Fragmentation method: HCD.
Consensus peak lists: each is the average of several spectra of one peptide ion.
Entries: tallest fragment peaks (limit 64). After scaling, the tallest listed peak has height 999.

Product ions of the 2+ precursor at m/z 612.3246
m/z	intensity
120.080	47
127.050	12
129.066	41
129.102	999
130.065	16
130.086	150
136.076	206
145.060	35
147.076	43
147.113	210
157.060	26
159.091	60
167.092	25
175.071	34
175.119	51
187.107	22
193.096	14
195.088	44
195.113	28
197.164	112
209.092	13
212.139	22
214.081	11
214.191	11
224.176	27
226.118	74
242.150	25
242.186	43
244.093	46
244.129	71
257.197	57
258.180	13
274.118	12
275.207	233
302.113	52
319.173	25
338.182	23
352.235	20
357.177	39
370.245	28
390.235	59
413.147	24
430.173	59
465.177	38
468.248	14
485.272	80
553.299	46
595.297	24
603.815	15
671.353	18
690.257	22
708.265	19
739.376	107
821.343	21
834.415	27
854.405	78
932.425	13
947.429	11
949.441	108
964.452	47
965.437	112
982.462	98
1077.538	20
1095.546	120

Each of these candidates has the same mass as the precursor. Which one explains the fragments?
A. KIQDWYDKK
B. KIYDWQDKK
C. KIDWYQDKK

A: KIQDWYDKK. Per candidate, the matched b and y ions number 15 for A, 9 for B and 9 for C.

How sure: 99%
Peak labels:
| m/z | ion |
|---|---|
| 129.102 | y1-H2O |
| 130.086 | y1-NH3 |
| 136.076 | Y immonium |
| 147.113 | y1 |
| 159.091 | W immonium |
| 214.191 | a2 |
| 224.176 | b2-H2O |
| 242.150 | internal IQ |
| 242.186 | b2 |
| 244.093 | internal QD |
| 244.129 | internal DK |
| 257.197 | y2-H2O |
| 258.180 | y2-NH3 |
| 274.118 | internal DW-CO |
| 275.207 | y2 |
| 302.113 | internal DW |
| 352.235 | b3-H2O |
| 357.177 | internal IQD |
| 370.245 | b3 |
| 390.235 | y3 |
| 430.173 | internal QDW |
| 465.177 | internal DWY |
| 468.248 | b4-NH3 |
| 485.272 | b4 |
| 553.299 | y4 |
| 603.815 | prec-NH3 2+ |
| 671.353 | b5 |
| 739.376 | y5 |
| 834.415 | b6 |
| 854.405 | y6 |
| 949.441 | b7 |
| 964.452 | y7-H2O |
| 965.437 | y7-NH3 |
| 982.462 | y7 |
| 1077.538 | b8 |
| 1095.546 | y8 |